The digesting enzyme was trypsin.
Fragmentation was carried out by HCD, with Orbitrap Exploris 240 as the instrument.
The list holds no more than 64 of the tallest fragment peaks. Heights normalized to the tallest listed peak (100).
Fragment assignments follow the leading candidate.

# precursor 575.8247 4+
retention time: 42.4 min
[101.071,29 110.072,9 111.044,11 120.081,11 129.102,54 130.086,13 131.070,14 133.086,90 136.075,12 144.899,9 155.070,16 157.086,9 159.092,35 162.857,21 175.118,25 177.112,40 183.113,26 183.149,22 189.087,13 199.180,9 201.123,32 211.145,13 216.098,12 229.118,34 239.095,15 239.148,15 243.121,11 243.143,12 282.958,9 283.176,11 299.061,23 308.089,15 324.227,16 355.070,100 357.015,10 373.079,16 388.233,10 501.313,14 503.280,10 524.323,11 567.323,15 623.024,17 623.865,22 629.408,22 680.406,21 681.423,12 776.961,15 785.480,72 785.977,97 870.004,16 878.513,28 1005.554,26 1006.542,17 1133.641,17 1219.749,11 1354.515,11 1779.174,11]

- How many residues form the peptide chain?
  19 residues in total.

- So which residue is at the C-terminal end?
  R = arginine.

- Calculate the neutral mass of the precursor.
  It is 2299.270 Da, since (m/z − 1.00728) × 4 gives that value.

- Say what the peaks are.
  175.118	y1 +R
388.233	y3 +NV
501.313	y4 +L
629.408	y5 +K
1005.554	y8 +NFD
503.280	y8++
1133.641	y9 +K
567.323	y9++
623.865	y10++ +L
680.406	y11++ +L
785.480	y13++ +PL
878.513	y14++ +W
229.118	b2 +LD
776.961	y13-NH3++
870.004	y14-NH3++
201.123	a2
324.227	int PLL
101.071	imm Q
120.081	imm F
159.092	imm W
785.977	y13++ M+1

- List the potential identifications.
  - LDTSQWPLLLKNFDKLNVR - very strong, 99%

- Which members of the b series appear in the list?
  b2.

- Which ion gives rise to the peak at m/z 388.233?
  Assignment for m/z 388.233: y3, i.e. the last 3 residues (NVR), charge 1+.